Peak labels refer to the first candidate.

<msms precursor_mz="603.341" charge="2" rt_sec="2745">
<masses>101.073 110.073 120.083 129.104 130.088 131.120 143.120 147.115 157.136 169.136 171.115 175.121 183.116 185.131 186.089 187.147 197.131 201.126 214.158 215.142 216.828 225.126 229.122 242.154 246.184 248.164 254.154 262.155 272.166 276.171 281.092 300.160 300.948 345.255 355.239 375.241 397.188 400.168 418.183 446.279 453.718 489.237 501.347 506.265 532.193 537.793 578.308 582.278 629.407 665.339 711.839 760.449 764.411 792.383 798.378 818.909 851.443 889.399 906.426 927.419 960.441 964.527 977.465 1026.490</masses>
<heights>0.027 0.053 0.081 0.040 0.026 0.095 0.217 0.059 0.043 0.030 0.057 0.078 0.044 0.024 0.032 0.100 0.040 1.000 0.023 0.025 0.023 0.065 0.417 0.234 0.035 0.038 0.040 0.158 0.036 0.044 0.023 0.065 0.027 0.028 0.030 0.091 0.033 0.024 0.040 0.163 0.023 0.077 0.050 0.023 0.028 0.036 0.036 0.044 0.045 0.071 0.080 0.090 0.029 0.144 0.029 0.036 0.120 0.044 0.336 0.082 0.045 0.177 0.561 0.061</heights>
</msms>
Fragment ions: 147.12: y1 +K, 248.16: y2 +T, 578.31: y5 +GC(cam)L, 665.34: y6 +S, 764.41: y7 +V, 851.44: y8 +S, 964.53: y9 +L, 242.15: b2 +LQ, 355.24: b3 +L, 129.10: y1-H2O, 130.09: y1-NH3, 537.79: y10-H2O 2+, 225.13: b2-NH3, 214.16: a2, 101.07: immonium Q
Top hit: LQLSVSGC(cam)LTK
Estimated confidence: very high, 99%
Modified residues: carbamidomethylation on C8
Formula: C51H92N14O17S
Monoisotopic mass: 1204.6486 Da
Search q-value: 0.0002
Precursor neutral mass: 1204.667 Da
Order not fixed by the main ion series: L1-Q2, G7-L9
Likely also present: GITISTAHVEYETETR (3+), giving 171.12: b2, 175.12: y1, 272.17: b3, 276.17: y2, 506.27: y4, 798.38: y6, 927.42: y7, 1026.49: y8

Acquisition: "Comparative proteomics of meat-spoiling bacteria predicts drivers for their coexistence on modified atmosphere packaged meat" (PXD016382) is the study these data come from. Sample details: material: bacterial cells; medium: meat simulation medium; time: exponential growth phase. The peptides come from proteins digested with trypsin. Precursors were fragmented using HCD; instrument: Q Exactive HF-X.